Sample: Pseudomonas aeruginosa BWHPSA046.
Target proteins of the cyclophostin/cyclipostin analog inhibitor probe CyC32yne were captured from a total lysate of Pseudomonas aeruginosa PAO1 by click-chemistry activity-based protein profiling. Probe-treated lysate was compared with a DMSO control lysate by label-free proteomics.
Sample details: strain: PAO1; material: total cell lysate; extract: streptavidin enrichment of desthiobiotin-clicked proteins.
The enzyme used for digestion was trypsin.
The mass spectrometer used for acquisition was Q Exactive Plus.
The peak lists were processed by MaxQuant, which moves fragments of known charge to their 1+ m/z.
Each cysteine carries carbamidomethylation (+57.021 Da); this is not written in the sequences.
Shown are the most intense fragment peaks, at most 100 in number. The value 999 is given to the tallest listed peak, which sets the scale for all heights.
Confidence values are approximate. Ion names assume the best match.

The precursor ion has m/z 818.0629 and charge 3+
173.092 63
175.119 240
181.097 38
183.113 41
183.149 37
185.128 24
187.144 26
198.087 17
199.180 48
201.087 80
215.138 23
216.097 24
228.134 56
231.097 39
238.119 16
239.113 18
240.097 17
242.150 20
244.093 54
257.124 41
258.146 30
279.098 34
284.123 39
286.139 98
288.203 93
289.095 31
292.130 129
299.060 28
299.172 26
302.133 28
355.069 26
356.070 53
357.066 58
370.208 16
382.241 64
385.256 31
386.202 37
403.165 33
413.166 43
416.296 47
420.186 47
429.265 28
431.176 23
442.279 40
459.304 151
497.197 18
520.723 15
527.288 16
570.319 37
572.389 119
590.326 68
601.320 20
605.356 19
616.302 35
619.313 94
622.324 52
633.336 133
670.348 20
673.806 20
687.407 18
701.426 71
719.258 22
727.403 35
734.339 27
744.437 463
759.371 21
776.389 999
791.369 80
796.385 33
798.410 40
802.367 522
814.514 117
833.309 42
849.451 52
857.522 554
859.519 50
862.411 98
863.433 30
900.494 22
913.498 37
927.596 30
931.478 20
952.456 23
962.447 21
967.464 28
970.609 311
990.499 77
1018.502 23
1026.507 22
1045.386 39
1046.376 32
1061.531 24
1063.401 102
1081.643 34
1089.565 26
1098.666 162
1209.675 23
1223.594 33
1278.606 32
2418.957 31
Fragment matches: a2 at 173.09, y1 at 175.12, b2 at 201.09, b3-H2O at 284.12, y2 at 288.20, b3 at 302.13, QQL internal at 370.21, b4-H2O at 413.17, YQQ internal at 420.19, y6++ at 429.27, b4 at 431.18, y9-NH3++ at 605.36, b6 at 719.26, y5-NH3 at 727.40, y5 at 744.44, b7 at 833.31, y6 at 857.52, y14++ at 931.48, y7 at 970.61, b9-H2O at 1045.39, b9-NH3 at 1046.38, b9 at 1063.40, y8-NH3 at 1081.64, y8 at 1098.67, y9-NH3 at 1209.68
First choice: AETECQNTEYQQLLDIK[Succinyl]IR
Certainty: 0.90
Mods: succinylation on K17
Theoretical neutral mass: 2451.1588 Da
Precursor error: +3.3 ppm
Matched intensity: 35%
Bond coverage: 13 of 18
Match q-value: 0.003
From protein: Keratin, type I cytoskeletal 10 (KRT10, P13645)
Taxon: Homo sapiens
Neutral mass: 2451.167 Da